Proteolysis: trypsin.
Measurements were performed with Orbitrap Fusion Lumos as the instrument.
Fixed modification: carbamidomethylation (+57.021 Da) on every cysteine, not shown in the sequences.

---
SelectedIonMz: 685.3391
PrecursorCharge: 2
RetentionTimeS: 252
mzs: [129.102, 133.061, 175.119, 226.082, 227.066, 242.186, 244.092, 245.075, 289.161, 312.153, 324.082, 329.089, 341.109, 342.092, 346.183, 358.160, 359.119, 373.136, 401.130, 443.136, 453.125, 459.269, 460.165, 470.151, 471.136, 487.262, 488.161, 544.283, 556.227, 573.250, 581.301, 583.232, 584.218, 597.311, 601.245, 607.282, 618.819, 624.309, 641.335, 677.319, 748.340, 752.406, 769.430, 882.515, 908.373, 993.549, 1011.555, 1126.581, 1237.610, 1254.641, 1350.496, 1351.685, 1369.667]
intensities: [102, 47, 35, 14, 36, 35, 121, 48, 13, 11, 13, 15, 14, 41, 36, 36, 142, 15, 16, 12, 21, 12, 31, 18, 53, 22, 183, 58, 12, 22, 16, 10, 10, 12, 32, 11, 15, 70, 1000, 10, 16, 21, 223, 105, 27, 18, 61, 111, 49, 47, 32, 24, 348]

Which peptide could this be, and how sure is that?
DQDELKPGPTNR
Certainty: high
Runners-up: -

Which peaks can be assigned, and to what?
mz,ion
175.119,y1
289.161,y2
487.262,y4
544.283,y5
641.335,y6
769.430,y7
882.515,y8
1011.555,y9
1126.581,y10
1254.641,y11
244.092,b2
359.119,b3
488.161,b4
601.245,b5
624.309,y6-NH3
752.406,y7-NH3
993.549,y9-H2O
1237.610,y11-NH3
618.819,y11-H2O++
226.082,b2-H2O
227.066,b2-NH3
341.109,b3-H2O
342.092,b3-NH3
470.151,b4-H2O
471.136,b4-NH3
583.232,b5-H2O
584.218,b5-NH3
460.165,a4
573.250,a5
1369.667,p
242.186,LK internal
245.075,DE internal
358.160,DEL internal
373.136,QDE internal

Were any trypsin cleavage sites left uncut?
It has none.

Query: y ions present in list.
y1, y2, y4, y5, y6, y7, y8, y9, y10 and y11.